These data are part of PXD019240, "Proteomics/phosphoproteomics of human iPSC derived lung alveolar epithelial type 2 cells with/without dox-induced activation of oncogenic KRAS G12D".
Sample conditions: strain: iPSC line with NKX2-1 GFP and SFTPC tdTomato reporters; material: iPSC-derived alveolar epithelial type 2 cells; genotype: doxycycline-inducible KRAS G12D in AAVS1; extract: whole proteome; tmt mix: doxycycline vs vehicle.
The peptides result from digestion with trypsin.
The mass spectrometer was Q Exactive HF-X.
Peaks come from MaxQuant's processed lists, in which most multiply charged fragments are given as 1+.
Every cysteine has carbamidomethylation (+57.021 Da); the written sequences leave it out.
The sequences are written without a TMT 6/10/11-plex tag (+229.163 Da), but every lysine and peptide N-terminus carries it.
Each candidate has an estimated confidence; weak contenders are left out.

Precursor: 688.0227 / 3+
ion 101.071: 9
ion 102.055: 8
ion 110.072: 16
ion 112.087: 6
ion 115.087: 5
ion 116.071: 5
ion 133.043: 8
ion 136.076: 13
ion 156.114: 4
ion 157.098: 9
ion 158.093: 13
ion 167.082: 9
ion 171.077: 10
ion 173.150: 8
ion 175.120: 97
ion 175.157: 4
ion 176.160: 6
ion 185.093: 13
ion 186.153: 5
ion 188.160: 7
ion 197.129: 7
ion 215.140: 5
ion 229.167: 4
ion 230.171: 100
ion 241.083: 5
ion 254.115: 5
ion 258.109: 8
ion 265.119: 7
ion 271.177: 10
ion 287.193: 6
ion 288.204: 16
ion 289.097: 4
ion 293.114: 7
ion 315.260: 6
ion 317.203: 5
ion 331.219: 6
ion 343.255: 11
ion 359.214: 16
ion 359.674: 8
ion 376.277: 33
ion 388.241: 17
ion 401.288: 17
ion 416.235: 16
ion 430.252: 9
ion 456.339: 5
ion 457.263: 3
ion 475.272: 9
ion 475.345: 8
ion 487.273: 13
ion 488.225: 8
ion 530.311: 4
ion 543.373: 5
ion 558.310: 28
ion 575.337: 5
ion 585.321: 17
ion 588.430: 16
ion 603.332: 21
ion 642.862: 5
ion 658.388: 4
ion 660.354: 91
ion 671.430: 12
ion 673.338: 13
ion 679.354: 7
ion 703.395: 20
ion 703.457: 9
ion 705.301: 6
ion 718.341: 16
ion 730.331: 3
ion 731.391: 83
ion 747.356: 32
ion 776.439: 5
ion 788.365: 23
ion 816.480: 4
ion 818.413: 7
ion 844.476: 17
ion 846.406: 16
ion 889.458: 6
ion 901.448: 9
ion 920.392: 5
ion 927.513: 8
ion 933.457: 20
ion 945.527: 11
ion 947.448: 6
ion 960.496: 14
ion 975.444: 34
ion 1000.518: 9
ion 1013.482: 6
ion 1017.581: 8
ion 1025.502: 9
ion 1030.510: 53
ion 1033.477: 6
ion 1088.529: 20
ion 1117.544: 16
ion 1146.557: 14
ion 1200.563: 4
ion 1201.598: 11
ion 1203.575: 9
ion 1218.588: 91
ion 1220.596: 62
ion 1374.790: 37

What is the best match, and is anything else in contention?
SASQGALTSPSVSFSNHR
Certainty: confident
Could also be: -

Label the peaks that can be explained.
101.071 → imm(Q)
110.072 → imm(H)
112.087 → imm(R-NH3)
157.098 → int SP-CO
158.093 → y1-NH3
167.082 → int SP-H2O
175.120 → y1
185.093 → int SP
197.129 → int LT-H2O
215.140 → int LT
230.171 → intact tag
317.203 → b1
388.241 → b2
457.263 → b3-H2O
475.272 → b3
575.337 → a4
585.321 → b4-H2O
603.332 → b4
660.354 → b5
703.395 → a6
730.331 → y6-NH3
731.391 → b6
747.356 → y6
816.480 → a7
844.476 → b7
927.513 → b8-H2O
933.457 → y8
945.527 → b8
1013.482 → y9-NH3
1030.510 → y9
1117.544 → y10
1218.588 → y11